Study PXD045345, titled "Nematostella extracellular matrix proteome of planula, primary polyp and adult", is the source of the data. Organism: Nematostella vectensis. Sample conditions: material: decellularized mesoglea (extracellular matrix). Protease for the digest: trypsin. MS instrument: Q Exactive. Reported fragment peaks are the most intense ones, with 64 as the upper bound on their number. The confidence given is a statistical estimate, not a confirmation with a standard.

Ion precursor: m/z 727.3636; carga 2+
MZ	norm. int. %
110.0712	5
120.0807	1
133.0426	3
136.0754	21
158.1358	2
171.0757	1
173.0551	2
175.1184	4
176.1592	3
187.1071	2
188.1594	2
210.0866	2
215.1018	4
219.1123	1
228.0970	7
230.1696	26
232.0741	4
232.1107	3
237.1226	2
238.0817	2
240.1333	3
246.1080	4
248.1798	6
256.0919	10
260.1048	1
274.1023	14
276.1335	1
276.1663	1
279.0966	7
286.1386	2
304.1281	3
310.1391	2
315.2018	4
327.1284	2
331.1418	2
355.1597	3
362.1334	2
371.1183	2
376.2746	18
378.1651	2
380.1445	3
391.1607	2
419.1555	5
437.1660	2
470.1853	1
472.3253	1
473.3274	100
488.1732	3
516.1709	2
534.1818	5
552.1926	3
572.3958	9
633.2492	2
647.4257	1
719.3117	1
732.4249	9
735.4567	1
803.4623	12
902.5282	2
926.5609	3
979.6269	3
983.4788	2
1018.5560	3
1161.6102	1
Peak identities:
473.3274	y2
230.1696	intact tag
136.0754	Y immonium
376.2746	y1
274.1023	b3
803.4623	y5
256.0919	b3-18
572.3958	y3
732.4249	y4
279.0966	int. YD
534.1818	b5-18
419.1555	b4-18
215.1018	int. DV
246.1080	a3
232.0741	int. AC[+57.0215]
552.1926	b5
380.1445	int. TYD
232.1107	int. C[+57.0215]V-28
133.0426	C(cam) immonium
173.0551	b2
286.1386	int. DVA
331.1418	int. VAC[+57.0215]
902.5282	y6
437.1660	b4
187.1071	int. DV-28
633.2492	b6-18
362.1334	int. TYD-18
378.1651	int. YDV
260.1048	int. C[+57.0215]V
Best match: DGTYDVAC[+57.0215]VPK[+229.1629]
Chance of being right: 99%
Theoretical neutral mass: 1452.7122 Da | Precursor mass error: +0.3 ppm | Matched intensity: 77% | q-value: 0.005 | Protein match: Calponin-homology (CH) domain-containing protein (NEMVEDRAFT_v1g239614, A7RNL3) | Stretches of unproven order: D1-G2